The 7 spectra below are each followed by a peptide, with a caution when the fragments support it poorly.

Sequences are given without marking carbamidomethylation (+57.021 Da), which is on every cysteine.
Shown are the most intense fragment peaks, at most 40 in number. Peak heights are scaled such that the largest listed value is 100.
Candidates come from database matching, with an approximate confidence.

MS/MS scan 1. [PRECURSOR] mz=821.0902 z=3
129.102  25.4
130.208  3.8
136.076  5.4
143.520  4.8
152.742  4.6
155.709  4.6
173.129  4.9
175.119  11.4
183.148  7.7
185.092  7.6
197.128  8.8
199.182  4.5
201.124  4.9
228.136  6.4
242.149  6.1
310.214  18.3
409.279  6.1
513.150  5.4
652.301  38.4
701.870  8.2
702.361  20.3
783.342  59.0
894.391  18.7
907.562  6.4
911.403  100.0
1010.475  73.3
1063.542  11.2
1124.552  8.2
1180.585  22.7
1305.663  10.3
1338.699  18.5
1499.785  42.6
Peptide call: KVPVLVGVDNMEGLVQMSNFER - probable, 90%
PTMs: none
Protein: Carboxylic ester hydrolase (LOC113492797, A0A7E5VDC0)
Residues: 322-343
Order taken from the database: K1-D9, N10-E12, S18-E21
Peaks accounted for:
175.119  y1
652.301  y5
783.342  y6
911.403  y7
1010.475  y8
1180.585  y10
907.562  b9
1338.699  b13
894.391  y7-NH3
310.214  b6-NH3^2+
197.128  internal-VP
228.136  internal-VQ
409.279  internal-VPVL

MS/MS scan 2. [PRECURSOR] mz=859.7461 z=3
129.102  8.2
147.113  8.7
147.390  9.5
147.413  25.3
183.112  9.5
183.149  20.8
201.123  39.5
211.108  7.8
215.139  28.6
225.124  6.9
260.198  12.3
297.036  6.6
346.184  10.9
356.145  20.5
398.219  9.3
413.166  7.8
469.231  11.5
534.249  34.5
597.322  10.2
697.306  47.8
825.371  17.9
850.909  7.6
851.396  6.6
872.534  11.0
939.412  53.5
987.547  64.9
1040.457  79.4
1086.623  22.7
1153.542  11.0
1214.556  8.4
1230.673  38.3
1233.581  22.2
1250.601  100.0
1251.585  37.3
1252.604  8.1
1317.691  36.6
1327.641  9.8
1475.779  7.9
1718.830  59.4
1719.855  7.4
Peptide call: EVSDATQKPEELPLTNQYGMGGGR - probable, 90%
PTMs: none
Protein: CREB-regulated transcription coactivator 2-like isoform X1 (LOC113495410, A0A7E5VNM7)
Residues: 31-54
Order taken from the database: E1-K8, P9-E11, G19-M20, G21-R24
Peaks accounted for:
346.184  y4
534.249  y6
697.306  y7
825.371  y8
939.412  y9
1040.457  y10
1153.542  y11
1250.601  y12
1718.830  y16
1214.556  b11
1327.641  b12
1233.581  y12-NH3
850.909  y16-H2O^2+
851.396  y16-NH3^2+
211.108  b2-H2O
413.166  b4-H2O
201.123  a2
215.139  internal-LT
356.145  internal-PEE
469.231  internal-PEEL

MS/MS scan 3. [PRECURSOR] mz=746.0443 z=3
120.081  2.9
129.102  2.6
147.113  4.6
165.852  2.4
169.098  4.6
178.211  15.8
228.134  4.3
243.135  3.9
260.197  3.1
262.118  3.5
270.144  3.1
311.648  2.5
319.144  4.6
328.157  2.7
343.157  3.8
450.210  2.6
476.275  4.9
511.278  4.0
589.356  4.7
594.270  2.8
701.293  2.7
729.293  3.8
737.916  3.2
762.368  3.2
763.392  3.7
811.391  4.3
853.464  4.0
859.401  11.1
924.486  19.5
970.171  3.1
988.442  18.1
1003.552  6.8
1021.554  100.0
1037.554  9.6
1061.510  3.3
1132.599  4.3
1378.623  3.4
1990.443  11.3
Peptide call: LQGGECTLEVQPATYISEIK - probable, 90%
PTMs: only the fixed ones
Protein: Ubiquitin-like protein 4A (LOC113502275, A0A7E5WFU9)
Residues: 8-27
Order taken from the database: L1-L8, V10-Q11, P12-A13, T14-Y15, S17-E18
Peaks accounted for:
147.113  y1
260.197  y2
476.275  y4
589.356  y5
853.464  y7
1021.554  y9
511.278  y9^2+
859.401  b8
988.442  b9
129.102  y1-H2O
1003.552  y9-H2O
1132.599  y10-NH3
729.293  b7-NH3
169.098  internal-PA
228.134  internal-VQ
243.135  internal-LE
270.144  internal-PAT

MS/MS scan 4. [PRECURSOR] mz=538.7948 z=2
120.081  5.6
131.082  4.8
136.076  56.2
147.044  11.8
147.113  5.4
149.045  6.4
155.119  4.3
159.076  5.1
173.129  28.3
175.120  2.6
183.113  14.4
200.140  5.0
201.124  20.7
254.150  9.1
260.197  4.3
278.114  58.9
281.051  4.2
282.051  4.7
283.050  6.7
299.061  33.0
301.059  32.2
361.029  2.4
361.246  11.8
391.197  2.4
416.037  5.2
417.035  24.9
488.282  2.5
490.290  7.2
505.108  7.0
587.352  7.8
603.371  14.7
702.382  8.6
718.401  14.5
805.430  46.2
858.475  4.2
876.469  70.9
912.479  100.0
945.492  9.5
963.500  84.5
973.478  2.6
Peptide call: LSASDIETLK - secure, 99%
PTMs: none
Protein: tRNA (adenine(58)-N(1))-methyltransferase non-catalytic subunit TRM6 (LOC113492606, A0A7E5VCB6)
Residues: 101-110
Order taken from the database: none
Peaks accounted for:
147.113  y1
260.197  y2
361.246  y3
490.290  y4
603.371  y5
718.401  y6
805.430  y7
876.469  y8
963.500  y9
201.124  b2
945.492  y9-H2O
183.113  b2-H2O
254.150  b3-H2O
912.479  b9-H2O
173.129  a2
131.082  internal-SA-CO
159.076  internal-SA

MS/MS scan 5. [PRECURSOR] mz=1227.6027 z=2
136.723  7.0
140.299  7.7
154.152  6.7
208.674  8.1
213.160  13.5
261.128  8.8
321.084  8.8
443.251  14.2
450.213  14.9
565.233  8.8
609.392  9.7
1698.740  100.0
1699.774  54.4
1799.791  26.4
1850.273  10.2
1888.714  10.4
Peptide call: VIITEVTPEGNFYAQNIDMGSR - uncertain, 60%
Peaks accounted for:
450.213  y4
565.233  y5
1698.740  y15
1799.791  y16
213.160  b2

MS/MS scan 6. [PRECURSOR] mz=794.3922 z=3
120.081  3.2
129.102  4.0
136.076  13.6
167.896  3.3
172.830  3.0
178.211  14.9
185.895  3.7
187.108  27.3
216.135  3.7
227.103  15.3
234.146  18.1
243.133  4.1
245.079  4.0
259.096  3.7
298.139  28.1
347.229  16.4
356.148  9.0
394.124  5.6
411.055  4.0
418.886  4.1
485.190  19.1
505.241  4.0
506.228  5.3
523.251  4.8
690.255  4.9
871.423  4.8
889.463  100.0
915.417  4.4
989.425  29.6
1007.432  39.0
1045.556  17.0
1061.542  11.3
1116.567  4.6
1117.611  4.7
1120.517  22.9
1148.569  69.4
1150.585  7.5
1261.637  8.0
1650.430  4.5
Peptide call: QPPEAPEEELISEDEDLLLSK - probable, 90%
PTMs: none
Protein: Pseudouridylate synthase 7 homolog (LOC113495350, A0A7E5VNC8)
Residues: 129-149
Order taken from the database: Q1-A5, P6-E9, E13-L18, S20-K21
Peaks accounted for:
234.146  y2
347.229  y3
1061.542  y9
1148.569  y10
523.251  b5
1007.432  b9
1120.517  b10
129.102  y1-H2O
216.135  y2-H2O
505.241  b5-H2O
506.228  b5-NH3
989.425  b9-H2O
227.103  internal-PE
243.133  internal-EL
245.079  internal-ED
298.139  internal-PEA
356.148  internal-PEE
485.190  internal-PEEE

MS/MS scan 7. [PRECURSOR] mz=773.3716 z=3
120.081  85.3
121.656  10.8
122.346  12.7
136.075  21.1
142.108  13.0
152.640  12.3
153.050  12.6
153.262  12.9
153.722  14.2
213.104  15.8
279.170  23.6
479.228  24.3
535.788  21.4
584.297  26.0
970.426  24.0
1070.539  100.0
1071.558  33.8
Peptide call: RPAPPDADHLPPPGFNDNMFL - uncertain, 60%
Peaks accounted for:
279.170  y2
479.228  b9^2+
1070.539  b10
584.297  b11^2+
120.081  imm. F

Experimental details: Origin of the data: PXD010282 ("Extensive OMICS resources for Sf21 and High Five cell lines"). The study covers Spodoptera frugiperda and Trichoplusia ni. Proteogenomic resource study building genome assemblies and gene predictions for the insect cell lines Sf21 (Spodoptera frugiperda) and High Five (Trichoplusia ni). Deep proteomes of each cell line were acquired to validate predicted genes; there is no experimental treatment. Digestion protease: trypsin. These are deconvoluted peaks, so an ion of higher charge, the precursor included, can appear at its 1+ m/z.